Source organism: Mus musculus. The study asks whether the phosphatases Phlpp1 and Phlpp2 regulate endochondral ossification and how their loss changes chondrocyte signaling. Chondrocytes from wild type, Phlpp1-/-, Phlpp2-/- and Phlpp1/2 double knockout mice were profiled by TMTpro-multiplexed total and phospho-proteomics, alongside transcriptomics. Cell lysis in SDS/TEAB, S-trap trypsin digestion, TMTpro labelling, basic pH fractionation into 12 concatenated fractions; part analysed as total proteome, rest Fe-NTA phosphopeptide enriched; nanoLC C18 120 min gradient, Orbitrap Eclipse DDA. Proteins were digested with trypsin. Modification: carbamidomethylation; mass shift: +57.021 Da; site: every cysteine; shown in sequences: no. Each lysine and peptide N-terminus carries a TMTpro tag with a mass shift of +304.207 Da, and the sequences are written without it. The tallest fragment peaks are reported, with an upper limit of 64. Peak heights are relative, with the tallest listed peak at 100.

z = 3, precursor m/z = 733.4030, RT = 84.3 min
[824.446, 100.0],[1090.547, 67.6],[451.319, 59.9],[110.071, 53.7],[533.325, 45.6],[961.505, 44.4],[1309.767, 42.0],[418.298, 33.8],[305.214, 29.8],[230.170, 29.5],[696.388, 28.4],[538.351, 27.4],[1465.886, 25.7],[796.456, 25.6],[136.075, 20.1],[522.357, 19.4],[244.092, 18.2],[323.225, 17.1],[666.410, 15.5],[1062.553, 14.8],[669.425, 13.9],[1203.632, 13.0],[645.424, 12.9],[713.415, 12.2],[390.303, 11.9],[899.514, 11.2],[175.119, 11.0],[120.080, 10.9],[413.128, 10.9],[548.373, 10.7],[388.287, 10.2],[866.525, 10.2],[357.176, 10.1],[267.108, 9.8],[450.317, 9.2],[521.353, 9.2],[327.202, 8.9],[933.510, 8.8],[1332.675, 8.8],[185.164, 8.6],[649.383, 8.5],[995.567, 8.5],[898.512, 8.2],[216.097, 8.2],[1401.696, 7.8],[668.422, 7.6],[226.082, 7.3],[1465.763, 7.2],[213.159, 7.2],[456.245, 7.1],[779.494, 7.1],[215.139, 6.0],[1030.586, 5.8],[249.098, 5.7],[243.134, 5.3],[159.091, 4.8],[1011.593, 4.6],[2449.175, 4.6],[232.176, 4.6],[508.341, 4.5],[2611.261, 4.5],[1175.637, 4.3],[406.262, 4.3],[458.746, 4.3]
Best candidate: LDYQHEIESLQSK (99%)
Modifications: only the fixed ones; Chemical formula: C85[13C]14H158N20[15N]4O31; Monoisotopic mass: 2197.1876 Da; Error: -0.2 ppm; Explained intensity: 64%; Protein: CAP-Gly domain-containing linker protein 1 (Clip1, Q922J3); Taxon: Mus musculus; Measured neutral mass: 2197.187 Da; Residues the ladder does not order: none
Peak labels: 824.446 -> b4, 1090.547 -> b6, 451.319 -> y1, 110.071 -> Imm-H, 533.325 -> b2, 961.505 -> b5, 418.298 -> b1, 305.214 -> intact tag, 696.388 -> b3, 538.351 -> y2, 796.456 -> a4, 136.075 -> Imm-Y, 666.410 -> y3, 1062.553 -> a6, 1203.632 -> b7, 390.303 -> a1, 866.525 -> y5, 267.108 -> internal-HE, 933.510 -> a5, 1332.675 -> b8, 649.383 -> y3-17, 995.567 -> y6, 216.097 -> internal-QS, 1401.696 -> b9-18, 779.494 -> y4, 215.139 -> internal-EI-28, 249.098 -> internal-HE-18, 243.134 -> internal-EI, 1175.637 -> a7